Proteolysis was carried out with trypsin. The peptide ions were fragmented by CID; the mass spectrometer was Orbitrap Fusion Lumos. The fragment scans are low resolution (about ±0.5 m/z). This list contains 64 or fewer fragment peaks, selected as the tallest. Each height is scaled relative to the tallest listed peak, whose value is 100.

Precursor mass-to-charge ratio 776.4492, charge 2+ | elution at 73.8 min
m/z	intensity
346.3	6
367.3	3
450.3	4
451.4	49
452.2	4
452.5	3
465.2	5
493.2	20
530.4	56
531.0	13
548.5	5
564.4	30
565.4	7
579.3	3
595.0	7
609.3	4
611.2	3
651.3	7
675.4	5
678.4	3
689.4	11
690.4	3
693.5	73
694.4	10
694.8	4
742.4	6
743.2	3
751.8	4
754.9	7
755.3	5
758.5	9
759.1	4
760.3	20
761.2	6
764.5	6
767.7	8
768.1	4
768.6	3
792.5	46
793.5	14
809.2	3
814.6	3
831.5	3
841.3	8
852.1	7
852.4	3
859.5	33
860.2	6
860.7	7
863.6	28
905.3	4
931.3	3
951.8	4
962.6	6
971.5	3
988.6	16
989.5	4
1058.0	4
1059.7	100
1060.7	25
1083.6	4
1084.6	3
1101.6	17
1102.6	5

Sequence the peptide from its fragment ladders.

The precursor ion at m/z 776.4492 carries charge 2+, so its neutral mass is 1550.884 Da.

Take water plus a proton (19.018) as the start and read the y series from the C-terminus:
y1 451.4: +432.4 = K(+304.21)
y2 564.4: +113.0 = L/I
y3 693.5: +129.1 = E
y4 792.5: +99.0 = V
y5 863.6: +71.1 = A
y6 962.6: +99.0 = V
y7 1059.7: +97.1 = P
Remaining mass between the last y ion and MH+: 492.2 = unidentified residues

The b ions, taken from the N-terminus, build up from a proton (1.007):
b ion 493.2: +492.2 = unidentified residues
b ion 689.4: +196.2 = a mass that would fit P + V
b ion 760.3: +70.9 = A
b ion 859.5: +99.2 = V
b ion 988.6: +129.1 = E
b ion 1101.6: +113.0 = L/I
From: last b ion; to: whole peptide (MH+ - H2O); difference: 432.3 = K(+304.21)

The steps fix <gap 492.2>PVAVELK(tmtpro), where a mass stands for residues that they leave open. L is written for L/I.

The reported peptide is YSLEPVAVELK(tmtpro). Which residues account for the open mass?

492.2 Da is YSLE, whose residues add up to 492.222.
Calculated mass 1550.888 Da; observed 1550.884 Da.

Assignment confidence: confident, 99%
Assignments:
ion	m/z
b3-H2O	346.3
y1	451.4
y1 13C	452.2
a4	465.2
b4	493.2
y7++	530.4
y2	564.4
y2 13C	565.4
y3-H2O	675.4
b6	689.4
b6 13C	690.4
y3	693.5
y3 13C	694.4
b7-H2O	742.4
b7	760.3
b7 13C	761.2
precursor-H2O++	767.7
y4	792.5
y4 13C	793.5
b8-H2O	841.3
b8	859.5
y5	863.6
y6	962.6
b9	988.6
b9 13C	989.5
y7	1059.7
y7 13C	1060.7
b10-H2O	1083.6
b10-H2O 13C	1084.6
b10	1101.6
b10 13C	1102.6